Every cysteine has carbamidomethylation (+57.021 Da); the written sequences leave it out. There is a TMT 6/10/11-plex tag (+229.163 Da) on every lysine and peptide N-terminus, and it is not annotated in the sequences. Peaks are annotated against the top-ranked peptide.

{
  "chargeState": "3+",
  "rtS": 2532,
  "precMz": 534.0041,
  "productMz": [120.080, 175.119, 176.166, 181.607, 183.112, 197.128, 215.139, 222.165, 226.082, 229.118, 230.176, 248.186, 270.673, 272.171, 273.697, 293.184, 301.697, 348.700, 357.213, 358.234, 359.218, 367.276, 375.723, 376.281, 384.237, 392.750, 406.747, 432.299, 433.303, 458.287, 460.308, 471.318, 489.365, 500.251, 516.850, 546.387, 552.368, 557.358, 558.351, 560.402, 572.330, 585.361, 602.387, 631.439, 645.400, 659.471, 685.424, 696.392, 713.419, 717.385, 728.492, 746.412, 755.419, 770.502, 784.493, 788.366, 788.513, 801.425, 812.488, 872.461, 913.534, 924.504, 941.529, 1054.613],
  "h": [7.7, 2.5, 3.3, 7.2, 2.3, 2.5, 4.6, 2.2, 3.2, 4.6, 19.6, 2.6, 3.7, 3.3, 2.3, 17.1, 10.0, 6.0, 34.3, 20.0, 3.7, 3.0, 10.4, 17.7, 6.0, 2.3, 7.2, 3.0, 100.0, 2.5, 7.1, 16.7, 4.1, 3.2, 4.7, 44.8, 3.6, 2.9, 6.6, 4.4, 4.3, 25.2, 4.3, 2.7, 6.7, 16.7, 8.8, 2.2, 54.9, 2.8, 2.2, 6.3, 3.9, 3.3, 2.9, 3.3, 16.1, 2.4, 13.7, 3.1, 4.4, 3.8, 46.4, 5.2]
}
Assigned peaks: 273.697 is y3++, 358.234 is b1, 376.281 is y1, 433.303 is y2, 471.318 is b2, 546.387 is y3, 557.358 is a3, 585.361 is b3, 659.471 is y4, 685.424 is a4, 696.392 is b4-NH3, 713.419 is b4, 770.502 is y5-H2O, 784.493 is a5, 788.513 is y5, 812.488 is b5, 913.534 is a6, 924.504 is b6-NH3, 941.529 is b6, 1054.613 is b7
Best candidate: QLNQVEILGK
P(correct): 0.99
Explained intensity: 62%
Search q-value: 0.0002
Protein: Adenylosuccinate lyase (purB, P0AB89)
Measured neutral mass: 1598.990 Da
Order not shown by the fragments: none

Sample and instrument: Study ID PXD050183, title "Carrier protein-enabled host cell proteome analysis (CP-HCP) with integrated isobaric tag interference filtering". The sample derives from Escherichia coli. Conditions of this sample: strain: DH5-alpha; material: cell lysate digest; medium: LB broth. Digest: trypsin. The fragmentation method was HCD, and the measurements were made on Orbitrap Fusion.